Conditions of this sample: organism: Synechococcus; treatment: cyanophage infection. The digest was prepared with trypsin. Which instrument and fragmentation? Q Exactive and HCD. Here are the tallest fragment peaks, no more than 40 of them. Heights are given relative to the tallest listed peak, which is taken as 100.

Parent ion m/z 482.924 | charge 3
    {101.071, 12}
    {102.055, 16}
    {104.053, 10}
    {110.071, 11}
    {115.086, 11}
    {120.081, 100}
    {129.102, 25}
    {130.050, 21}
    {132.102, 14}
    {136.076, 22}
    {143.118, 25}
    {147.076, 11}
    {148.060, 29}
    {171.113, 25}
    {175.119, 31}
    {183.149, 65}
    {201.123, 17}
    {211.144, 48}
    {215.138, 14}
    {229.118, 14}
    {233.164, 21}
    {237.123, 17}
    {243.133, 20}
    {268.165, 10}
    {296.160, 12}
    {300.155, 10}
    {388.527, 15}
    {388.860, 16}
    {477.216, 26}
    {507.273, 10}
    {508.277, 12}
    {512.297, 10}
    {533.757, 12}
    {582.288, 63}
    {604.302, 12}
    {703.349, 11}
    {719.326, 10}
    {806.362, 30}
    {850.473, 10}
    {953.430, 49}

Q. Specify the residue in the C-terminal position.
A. Arginine, i.e. R.

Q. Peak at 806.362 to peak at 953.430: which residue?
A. The gap equals 147.068 and corresponds to phenylalanine (F), which has a residue mass of 147.068.

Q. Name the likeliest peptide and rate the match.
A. LGLPLFSDDDAKR
Match confidence: high, 99%
Alternative assignments: none close

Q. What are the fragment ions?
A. {"immonium F": 120.081, "a2": 143.118, "b2": 171.113, "y1": 175.119, "int LP-CO": 183.149, "int LP": 211.144, "int GLP": 268.165, "y10+++": 388.527, "y10+++ M+1": 388.860, "y8++": 477.216, "y9++": 533.757, "y10++": 582.288, "y5": 604.302, "y6": 719.326, "y7": 806.362, "y8": 953.430}